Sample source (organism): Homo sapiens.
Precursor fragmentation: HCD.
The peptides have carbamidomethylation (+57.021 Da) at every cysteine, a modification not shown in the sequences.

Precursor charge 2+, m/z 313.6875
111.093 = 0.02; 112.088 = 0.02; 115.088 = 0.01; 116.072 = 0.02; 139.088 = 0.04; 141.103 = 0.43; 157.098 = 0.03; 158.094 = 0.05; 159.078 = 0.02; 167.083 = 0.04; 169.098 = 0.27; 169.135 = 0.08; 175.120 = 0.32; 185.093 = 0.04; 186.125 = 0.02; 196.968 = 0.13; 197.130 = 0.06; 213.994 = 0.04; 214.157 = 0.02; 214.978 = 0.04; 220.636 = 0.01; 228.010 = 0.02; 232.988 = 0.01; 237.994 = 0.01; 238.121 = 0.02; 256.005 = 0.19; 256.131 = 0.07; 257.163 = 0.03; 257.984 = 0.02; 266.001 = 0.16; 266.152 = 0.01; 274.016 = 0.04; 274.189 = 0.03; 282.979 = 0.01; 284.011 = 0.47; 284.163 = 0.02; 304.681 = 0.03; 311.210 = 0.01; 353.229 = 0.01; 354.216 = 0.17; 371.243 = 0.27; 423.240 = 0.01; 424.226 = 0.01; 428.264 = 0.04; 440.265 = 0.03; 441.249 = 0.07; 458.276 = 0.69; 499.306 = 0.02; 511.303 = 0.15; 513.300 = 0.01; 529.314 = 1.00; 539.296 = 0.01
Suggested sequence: PASPVR (near certain)
Molecular formula: C27H47N9O8
Theoretical neutral mass: 625.3548 Da
Error: +9.1 ppm
Intensity explained: 74%
From protein: PPP2R1A-PPP2R2A-interacting phosphatase regulator 1 (PABIR1, Q96E09)
Residues: 74-79
Organism: Homo sapiens
Neutral mass: 625.360 Da
Order not shown by the fragments: none
Interpreted peaks:
111.093 = 0.02 <none>; 112.088 = 0.02 <immonium R-17>; 115.088 = 0.01 <none>; 116.072 = 0.02 <none>; 139.088 = 0.04 <none>; 141.103 = 0.43 <a2>; 157.098 = 0.03 <SP-28 internal>; 158.094 = 0.05 <y1-17>; 159.078 = 0.02 <AS internal>; 167.083 = 0.04 <SP-18 internal>; 169.098 = 0.27 <b2>; 169.135 = 0.08 <PV-28 internal>; 175.120 = 0.32 <y1>; 185.093 = 0.04 <SP internal>; 186.125 = 0.02 <none>; 196.968 = 0.13 <none>; 197.130 = 0.06 <PV internal>; 213.994 = 0.04 <none>; 214.157 = 0.02 <none>; 214.978 = 0.04 <none>; 220.636 = 0.01 <y4-18^2+>; 228.010 = 0.02 <none>; 232.988 = 0.01 <none>; 237.994 = 0.01 <none>; 238.121 = 0.02 <b3-18>; 256.005 = 0.19 <none>; 256.131 = 0.07 <b3>; 257.163 = 0.03 <y2-17>; 257.984 = 0.02 <none>; 266.001 = 0.16 <none>; 266.152 = 0.01 <SPV-18 internal>; 274.016 = 0.04 <none>; 274.189 = 0.03 <y2>; 282.979 = 0.01 <none>; 284.011 = 0.47 <none>; 284.163 = 0.02 <SPV internal>; 304.681 = 0.03 <prec-18^2+>; 311.210 = 0.01 <none>; 353.229 = 0.01 <none>; 354.216 = 0.17 <y3-17>; 371.243 = 0.27 <y3>; 423.240 = 0.01 <none>; 424.226 = 0.01 <none>; 428.264 = 0.04 <none>; 440.265 = 0.03 <y4-18>; 441.249 = 0.07 <y4-17>; 458.276 = 0.69 <y4>; 499.306 = 0.02 <none>; 511.303 = 0.15 <y5-18>; 513.300 = 0.01 <none>; 529.314 = 1.00 <y5>; 539.296 = 0.01 <none>